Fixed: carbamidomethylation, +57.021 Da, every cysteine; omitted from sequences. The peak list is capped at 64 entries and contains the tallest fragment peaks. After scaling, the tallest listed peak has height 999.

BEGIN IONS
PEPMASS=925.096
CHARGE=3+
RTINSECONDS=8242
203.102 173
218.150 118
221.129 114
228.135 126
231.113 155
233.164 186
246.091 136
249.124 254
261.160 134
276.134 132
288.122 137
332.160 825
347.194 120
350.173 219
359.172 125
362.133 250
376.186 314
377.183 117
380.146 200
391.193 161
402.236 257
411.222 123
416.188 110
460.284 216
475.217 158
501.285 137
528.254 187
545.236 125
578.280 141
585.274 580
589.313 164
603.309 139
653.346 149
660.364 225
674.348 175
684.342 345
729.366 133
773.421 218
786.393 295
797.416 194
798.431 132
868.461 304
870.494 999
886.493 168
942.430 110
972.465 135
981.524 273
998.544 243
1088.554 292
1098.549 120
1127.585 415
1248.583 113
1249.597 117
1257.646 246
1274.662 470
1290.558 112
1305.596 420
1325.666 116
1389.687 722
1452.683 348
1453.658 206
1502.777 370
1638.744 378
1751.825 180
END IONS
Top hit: GAFTGEVAASMLGEFGCGYALVGHSER (99%)
Elemental formula: C120H181N33O39S2; Calculated monoisotopic mass: 2772.2636 Da; Matched intensity: 31%; Backbone bonds with an ion: 14 of 26; Observed mass: 2772.266 Da; Stretches of unproven order: G1-F3, G5-M11, G13-E14, G18-Y19, S25-R27
Assignments: 391.19 (y3), 528.25 (y4), 585.27 (y5), 684.34 (y6), 797.42 (y7), 868.46 (y8), 1088.55 (y10), 1248.58 (y11), 1305.60 (y12), 1452.68 (y13), 1638.74 (y15), 1751.83 (y16), 1249.60 (y24++), 276.13 (b3), 377.18 (b4), 359.17 (b4-H2O), 416.19 (b5-H2O), 545.24 (b6-H2O), 786.39 (b9-H2O), 288.12 (internal-TGE)

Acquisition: The sample originates from Cupriavidus metallidurans CH34. Sample details: medium: Tris-buffered mineral salt medium with sodium gluconate. Protease for the digest: trypsin. Acquired on Orbitrap Exploris 480 with HCD.